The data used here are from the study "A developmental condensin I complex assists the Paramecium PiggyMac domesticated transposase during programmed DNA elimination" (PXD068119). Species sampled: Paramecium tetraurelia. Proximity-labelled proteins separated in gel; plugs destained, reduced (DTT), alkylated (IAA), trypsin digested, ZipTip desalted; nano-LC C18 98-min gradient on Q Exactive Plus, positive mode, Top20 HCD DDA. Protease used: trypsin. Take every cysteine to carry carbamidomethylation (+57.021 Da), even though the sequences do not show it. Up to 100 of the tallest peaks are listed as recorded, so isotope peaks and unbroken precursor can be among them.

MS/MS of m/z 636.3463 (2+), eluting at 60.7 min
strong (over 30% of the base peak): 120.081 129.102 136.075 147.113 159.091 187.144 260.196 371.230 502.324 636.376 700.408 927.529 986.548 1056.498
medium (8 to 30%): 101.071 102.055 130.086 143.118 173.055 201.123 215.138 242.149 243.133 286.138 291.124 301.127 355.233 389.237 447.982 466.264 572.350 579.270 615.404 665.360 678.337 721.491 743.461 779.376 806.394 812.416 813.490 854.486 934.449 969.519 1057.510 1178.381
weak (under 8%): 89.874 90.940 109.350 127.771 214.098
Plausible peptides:
1. GDLDQQLLEIK	0.99
Modified residues: none | Intensity explained: 36% | Bond coverage: 8 of 10 | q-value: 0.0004 | Measured neutral mass: 1270.678 Da
Peak annotations: 101.071 Imm-Q, 102.055 Imm-E, 129.102 y1-H2O, 130.086 y1-NH3, 147.113 y1, 173.055 b2, 260.196 y2, 286.138 b3, 355.233 int(QLL), 371.230 y3-H2O, 389.237 y3, 502.324 y4, 615.404 y5, 743.461 y6, 854.486 y7-NH3, 969.519 y8-NH3, 986.548 y8